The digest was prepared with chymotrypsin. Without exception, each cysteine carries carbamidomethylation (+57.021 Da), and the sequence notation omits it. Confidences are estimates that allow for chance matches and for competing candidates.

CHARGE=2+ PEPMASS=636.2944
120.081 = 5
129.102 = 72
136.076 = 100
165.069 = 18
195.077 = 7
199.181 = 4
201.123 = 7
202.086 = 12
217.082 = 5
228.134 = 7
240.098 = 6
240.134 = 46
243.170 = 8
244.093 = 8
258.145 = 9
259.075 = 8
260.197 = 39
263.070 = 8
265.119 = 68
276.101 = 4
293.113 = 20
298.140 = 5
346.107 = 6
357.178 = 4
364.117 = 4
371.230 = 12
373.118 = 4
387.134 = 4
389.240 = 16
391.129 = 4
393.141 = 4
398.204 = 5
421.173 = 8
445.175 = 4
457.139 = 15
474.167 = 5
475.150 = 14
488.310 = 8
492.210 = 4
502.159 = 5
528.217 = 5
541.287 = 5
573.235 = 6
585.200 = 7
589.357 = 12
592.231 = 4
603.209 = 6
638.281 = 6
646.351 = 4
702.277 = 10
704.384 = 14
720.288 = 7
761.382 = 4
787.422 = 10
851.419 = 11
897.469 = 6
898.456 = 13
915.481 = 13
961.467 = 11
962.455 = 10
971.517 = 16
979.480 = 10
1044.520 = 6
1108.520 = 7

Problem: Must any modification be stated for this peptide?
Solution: Yes, as follows: oxidation on M4.

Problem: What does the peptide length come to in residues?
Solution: It has 10 residues.

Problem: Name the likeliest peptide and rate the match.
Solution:
1) YEQM[Oxidation]DTVEKL | 0.99

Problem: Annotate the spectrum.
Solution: 136.076: imm Y, 201.123: TV internal, 217.082: DT internal, 240.134: EK-H2O internal, 243.170: y2-NH3+, 258.145: EK internal, 260.197: y2+, 263.070: M[Oxidation]D internal, 265.119: a2+, 276.101: QM[Oxidation] internal, 293.113: b2+, 346.107: M[Oxidation]DT-H2O internal, 364.117: M[Oxidation]DT internal, 371.230: y3-H2O+, 389.240: y3+, 391.129: QM[Oxidation]D internal, 421.173: b3+, 488.310: y4+, 589.357: y5+, 704.384: y6+, 720.288: b6-CH4SO+, 787.422: y7-CH4SO+, 851.419: y7+, 915.481: y8-CH4SO+, 961.467: y8-H2O+, 962.455: y8-NH3+, 979.480: y8+, 1044.520: y9-CH4SO+, 1108.520: y9+

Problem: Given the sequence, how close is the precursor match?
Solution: The calculated value is m/z 636.2948, and the resulting error is -0.7 ppm.

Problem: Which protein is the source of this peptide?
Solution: Large ribosomal subunit protein mL37 (mrpl-37, O18199), residues 402 to 411.